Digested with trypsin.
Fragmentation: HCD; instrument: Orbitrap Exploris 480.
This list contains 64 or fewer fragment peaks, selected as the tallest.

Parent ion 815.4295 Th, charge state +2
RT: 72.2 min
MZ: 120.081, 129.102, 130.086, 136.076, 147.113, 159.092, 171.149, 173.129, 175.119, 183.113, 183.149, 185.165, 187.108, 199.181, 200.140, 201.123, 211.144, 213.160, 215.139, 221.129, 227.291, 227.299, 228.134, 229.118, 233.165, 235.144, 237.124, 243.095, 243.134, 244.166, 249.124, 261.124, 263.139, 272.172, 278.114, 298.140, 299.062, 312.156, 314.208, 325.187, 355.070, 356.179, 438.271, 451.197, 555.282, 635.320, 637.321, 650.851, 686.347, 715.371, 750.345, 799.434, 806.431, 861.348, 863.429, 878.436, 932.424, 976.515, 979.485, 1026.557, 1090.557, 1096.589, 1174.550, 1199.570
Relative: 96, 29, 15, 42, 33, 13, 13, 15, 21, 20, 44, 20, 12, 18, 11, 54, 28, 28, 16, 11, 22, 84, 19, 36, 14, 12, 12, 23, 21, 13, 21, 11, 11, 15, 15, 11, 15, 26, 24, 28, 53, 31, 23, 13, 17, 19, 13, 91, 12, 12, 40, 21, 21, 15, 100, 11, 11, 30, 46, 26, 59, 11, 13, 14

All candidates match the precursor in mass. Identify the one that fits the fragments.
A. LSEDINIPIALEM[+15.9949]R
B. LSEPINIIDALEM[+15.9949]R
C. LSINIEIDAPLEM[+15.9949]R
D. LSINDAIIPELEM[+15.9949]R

(B)
Ion matches (b and y): 6 for A, 10 for B, 5 for C and 5 for D.

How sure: high, 99%
Identified fragments:
m/z 863.429: y7
m/z 650.851: y11^2
m/z 1090.557: y9
m/z 201.123: b2
m/z 750.345: y6
m/z 976.515: y8
m/z 325.187: internal PIN
m/z 312.156: b3-18
m/z 1026.557: y9-64
m/z 438.271: internal PINI
m/z 799.434: y7-64
m/z 806.431: precursor-18^2
m/z 175.119: y1
m/z 183.113: b2-18
m/z 635.320: y5
m/z 173.129: a2
m/z 451.197: y3
m/z 637.321: b6-17
m/z 686.347: y6-64
m/z 715.371: y12^2